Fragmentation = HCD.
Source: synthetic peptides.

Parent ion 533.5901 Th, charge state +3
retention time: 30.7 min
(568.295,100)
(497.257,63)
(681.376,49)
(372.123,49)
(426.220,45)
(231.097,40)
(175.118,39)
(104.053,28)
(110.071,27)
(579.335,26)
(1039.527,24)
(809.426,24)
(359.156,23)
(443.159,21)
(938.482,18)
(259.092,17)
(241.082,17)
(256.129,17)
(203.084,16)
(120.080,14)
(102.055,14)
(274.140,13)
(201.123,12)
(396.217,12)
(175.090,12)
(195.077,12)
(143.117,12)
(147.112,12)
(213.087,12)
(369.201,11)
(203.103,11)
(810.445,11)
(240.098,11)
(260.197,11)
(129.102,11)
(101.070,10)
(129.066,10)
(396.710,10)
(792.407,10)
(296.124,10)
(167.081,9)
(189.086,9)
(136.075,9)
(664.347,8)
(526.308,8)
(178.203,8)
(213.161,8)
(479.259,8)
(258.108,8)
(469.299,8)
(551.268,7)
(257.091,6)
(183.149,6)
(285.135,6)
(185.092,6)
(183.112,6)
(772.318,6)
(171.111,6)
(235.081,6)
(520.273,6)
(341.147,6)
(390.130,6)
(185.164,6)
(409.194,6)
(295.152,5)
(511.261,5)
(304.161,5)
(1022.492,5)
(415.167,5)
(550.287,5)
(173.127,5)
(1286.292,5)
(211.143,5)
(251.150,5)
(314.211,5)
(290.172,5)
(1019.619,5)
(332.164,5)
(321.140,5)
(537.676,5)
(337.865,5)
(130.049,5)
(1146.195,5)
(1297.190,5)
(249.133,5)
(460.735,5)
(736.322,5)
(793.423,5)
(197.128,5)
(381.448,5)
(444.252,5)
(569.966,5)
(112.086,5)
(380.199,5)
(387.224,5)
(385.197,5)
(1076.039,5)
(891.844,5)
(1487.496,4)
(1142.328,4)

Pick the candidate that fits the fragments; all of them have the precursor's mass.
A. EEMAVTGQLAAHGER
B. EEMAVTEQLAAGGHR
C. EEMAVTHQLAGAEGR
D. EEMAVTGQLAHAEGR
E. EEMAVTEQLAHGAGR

Selected: B, EEMAVTEQLAAGGHR.

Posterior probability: 99%
Assignments: 101.070 [immonium Q], 102.055 [a1], 104.053 [immonium M], 110.071 [immonium H], 112.086 [immonium R-NH3], 129.066 [internal AG], 143.117 [internal AV-CO], 171.111 [internal AV], 173.127 [internal VT-CO], 175.090 [internal MA-CO], 175.118 [y1], 183.112 [internal VT-H2O], 201.123 [internal VT], 203.084 [internal MA], 231.097 [a2], 240.098 [internal EQ-H2O], 241.082 [b2-H2O], 249.133 [y5(2+)], 258.108 [internal EQ], 259.092 [b2], 295.152 [y2-NH3], 341.147 [internal TEQ-H2O], 359.156 [internal TEQ], 369.201 [y3], 372.123 [b3-H2O], 390.130 [b3], 396.710 [y8-NH3(2+)], 409.194 [y4-NH3], 426.220 [y4], 443.159 [b4-H2O], 460.735 [y9-H2O(2+)], 497.257 [y5], 511.261 [y10-H2O(2+)], 520.273 [y10(2+)], 551.268 [y6-NH3], 568.295 [y6], 664.347 [y7-NH3], 681.376 [y7], 772.318 [b7-H2O], 792.407 [y8-NH3], 809.426 [y8], 938.482 [y9], 1022.492 [y10-NH3], 1039.527 [y10]